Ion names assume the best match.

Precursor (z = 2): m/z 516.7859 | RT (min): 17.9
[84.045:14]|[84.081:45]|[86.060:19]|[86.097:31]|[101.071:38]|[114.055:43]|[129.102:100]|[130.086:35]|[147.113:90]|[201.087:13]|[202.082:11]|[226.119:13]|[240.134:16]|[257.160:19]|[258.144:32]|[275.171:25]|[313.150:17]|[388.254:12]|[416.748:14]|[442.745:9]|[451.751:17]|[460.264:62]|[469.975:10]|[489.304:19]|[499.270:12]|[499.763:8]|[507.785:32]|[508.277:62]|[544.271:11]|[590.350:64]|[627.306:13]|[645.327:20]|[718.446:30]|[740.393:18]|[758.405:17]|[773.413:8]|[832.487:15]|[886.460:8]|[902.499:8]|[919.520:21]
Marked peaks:
147.113	y1
275.171	y2
388.254	y3
489.304	y4
590.350	y5
718.446	y6
832.487	y7
416.748	y7^2
919.520	y8
460.264	y8^2
114.055	b1
201.087	b2
544.271	b5
758.405	b7
886.460	b8
129.102	y1-18
130.086	y1-17
257.160	y2-18
258.144	y2-17
902.499	y8-17
451.751	y8-17^2
627.306	b6-18
740.393	b7-18
86.060	a1
507.785	p-18^2
508.277	p-17^2
202.082	int(SN)
84.045	Imm-Q-17
84.081	Imm-K-17
86.097	Imm-L/I
101.071	Imm-Q
Possible identities:
1) (+42.01)-ASNKTTLQK (prob. 99%)
Molecular formula: C43H77N13O16 | Calculated monoisotopic mass: 1031.5611 Da | Intensity explained: 89% | Bond coverage: 8 of 8 | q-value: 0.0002 | Source protein: Chromobox protein homolog 3 (CBX3, Q13185) | Position in protein: 2-10

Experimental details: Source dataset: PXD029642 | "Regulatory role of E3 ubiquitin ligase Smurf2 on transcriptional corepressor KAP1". The sample under study is from Homo sapiens. Proteolysis: trypsin. Spectra were acquired by HCD fragmentation; the instrument was Q Exactive.